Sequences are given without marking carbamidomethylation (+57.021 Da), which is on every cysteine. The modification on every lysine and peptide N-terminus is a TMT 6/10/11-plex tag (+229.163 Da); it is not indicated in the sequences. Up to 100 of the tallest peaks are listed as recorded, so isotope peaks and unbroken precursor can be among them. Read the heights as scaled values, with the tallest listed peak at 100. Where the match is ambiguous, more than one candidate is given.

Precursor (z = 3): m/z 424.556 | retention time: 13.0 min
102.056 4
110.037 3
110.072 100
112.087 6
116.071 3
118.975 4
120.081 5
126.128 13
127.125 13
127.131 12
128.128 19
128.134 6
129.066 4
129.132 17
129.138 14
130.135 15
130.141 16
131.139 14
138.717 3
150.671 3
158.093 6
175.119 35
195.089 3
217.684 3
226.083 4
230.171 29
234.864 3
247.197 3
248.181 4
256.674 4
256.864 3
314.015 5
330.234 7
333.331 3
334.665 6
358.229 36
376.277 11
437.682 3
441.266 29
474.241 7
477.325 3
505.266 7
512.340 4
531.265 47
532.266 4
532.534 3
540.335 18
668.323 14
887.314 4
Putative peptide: QM(ox)VHGGNQR [high, 99%]
Mods: oxidation on M2
Formula: C48[13C]4H87N18[15N]O16S
Calculated monoisotopic mass: 1270.6403 Da
Explained intensity: 85%
Bonds covered: 6 of 8
Protein's organism: Mus musculus
Precursor neutral mass: 1270.646 Da
Stretches of unproven order: G6-Q8
Marked peaks: 110.072 (immonium H); 112.087 (immonium R-17); 126.128 (reporter); 127.125 (reporter); 127.131 (reporter); 128.128 (reporter); 128.134 (reporter); 129.132 (reporter); 129.138 (reporter); 130.135 (reporter); 130.141 (reporter); 131.139 (reporter); 158.093 (y1-17); 175.119 (y1); 195.089 (int HG); 230.171 (tag ion); 330.234 (a1); 334.665 (y6^2+); 358.229 (b1); 441.266 (b2-64); 474.241 (y4); 505.266 (b2); 531.265 (y5); 532.266 (y5 isotope); 540.335 (b3-64); 668.323 (y6)

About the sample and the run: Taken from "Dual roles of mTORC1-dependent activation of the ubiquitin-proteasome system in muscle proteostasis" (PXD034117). Taxon: Mus musculus. The sample: material: skeletal muscle. The peptides come from proteins digested with trypsin. Mass spectrometer: Q Exactive HF.